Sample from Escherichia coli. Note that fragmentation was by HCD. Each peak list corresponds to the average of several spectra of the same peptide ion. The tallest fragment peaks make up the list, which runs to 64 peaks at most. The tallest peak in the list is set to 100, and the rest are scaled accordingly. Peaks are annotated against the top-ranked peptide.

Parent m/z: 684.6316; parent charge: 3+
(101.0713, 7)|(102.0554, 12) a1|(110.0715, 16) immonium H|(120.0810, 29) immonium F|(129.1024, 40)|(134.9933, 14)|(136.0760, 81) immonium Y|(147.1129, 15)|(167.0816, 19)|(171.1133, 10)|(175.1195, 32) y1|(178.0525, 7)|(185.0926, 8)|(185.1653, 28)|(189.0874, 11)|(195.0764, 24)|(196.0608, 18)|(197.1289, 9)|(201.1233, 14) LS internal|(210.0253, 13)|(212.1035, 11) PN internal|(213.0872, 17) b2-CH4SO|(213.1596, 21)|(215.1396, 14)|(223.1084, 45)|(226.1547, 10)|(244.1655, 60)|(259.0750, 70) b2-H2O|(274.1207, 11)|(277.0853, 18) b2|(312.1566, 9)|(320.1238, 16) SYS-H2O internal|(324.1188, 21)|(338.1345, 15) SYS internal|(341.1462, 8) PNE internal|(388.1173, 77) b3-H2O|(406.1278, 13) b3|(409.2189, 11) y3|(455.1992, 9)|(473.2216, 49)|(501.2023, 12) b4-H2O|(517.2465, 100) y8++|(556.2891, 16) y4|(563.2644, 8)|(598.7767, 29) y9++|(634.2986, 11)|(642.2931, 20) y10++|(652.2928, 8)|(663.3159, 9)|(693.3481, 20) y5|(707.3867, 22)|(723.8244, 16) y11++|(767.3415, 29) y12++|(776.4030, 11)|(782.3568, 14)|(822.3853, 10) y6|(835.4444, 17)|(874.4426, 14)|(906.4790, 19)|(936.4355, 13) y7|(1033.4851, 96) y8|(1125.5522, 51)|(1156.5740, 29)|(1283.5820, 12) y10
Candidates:
1) EM(ox)ELSYSYPNEHFFSR, probability 99%
Mods: oxidation on M2; Formula: C92H126N22O30S; Matched intensity: 54%; Bonds covered: 13 of 15